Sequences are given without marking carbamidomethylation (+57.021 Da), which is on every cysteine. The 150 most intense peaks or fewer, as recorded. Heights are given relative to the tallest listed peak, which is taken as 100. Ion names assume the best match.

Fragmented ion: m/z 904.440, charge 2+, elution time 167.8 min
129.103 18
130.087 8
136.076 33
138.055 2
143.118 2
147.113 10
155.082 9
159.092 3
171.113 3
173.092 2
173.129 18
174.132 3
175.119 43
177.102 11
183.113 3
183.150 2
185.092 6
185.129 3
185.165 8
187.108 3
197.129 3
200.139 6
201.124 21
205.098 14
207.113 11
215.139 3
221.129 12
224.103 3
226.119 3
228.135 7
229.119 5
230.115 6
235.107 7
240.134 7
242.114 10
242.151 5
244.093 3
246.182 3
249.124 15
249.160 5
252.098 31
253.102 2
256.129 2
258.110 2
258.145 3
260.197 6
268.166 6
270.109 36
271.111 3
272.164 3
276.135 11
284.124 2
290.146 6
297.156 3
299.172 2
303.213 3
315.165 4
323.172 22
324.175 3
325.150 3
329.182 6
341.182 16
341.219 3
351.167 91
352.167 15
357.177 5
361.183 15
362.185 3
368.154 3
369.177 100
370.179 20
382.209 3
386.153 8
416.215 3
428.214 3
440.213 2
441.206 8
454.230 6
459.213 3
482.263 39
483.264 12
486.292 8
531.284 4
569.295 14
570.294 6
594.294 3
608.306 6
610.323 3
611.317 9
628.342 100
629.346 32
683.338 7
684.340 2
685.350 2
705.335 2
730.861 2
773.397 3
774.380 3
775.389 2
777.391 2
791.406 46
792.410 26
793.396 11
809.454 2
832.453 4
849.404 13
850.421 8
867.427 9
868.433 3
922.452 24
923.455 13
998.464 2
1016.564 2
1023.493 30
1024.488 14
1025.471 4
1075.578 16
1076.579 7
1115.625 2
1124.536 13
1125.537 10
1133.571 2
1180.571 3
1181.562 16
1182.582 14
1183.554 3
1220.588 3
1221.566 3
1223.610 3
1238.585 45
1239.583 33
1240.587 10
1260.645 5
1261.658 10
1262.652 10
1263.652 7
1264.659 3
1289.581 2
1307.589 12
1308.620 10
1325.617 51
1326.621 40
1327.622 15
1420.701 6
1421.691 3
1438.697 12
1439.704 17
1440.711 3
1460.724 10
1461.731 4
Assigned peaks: {"175.119": "y1", "290.146": "y2", "361.183": "y3", "531.284": "y5", "628.342": "y6", "791.406": "y7", "922.452": "y8", "1023.493": "y9", "1124.536": "y10", "1181.562": "y11", "1238.585": "y12", "1325.617": "y13", "1438.697": "y14", "611.317": "y6-NH3", "773.397": "y7-H2O", "774.380": "y7-NH3", "1221.566": "y12-NH3", "1420.701": "y14-H2O", "240.134": "internal-LSG-H2O", "242.151": "internal-GIA", "258.145": "internal-LSG", "268.166": "internal-PGI", "315.165": "internal-LSGG", "357.177": "internal-GIAD", "454.230": "internal-PGIAD", "136.076": "Y immonium", "362.185": "y3 iso1", "629.346": "y6 iso1", "775.389": "y7-NH3 iso1", "792.410": "y7 iso1", "923.455": "y8 iso1", "1024.488": "y9 iso1", "1125.537": "y10 iso1", "1239.583": "y12 iso1", "1240.587": "y12 iso2", "1326.621": "y13 iso1", "1327.622": "y13 iso2", "1439.704": "y14 iso1", "1440.711": "y14 iso2"}
Candidates, best first:
1. [Acetyl]-NNVLSGGTTMYPGIADR 99%
Formula: C76H122N22O27S | Monoisotopic mass: 1806.8570 Da | Backbone bonds with an ion: 13 of 16

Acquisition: The sample was taken from Homo sapiens. Recorded for this sample: material: colon mucosa biopsy (sigmoid); clinical group: ulcerative colitis (non-inflamed tissue); method: nanoLC C18, Q Exactive Plus, positive DDA, label-free. Dissociation method: HCD.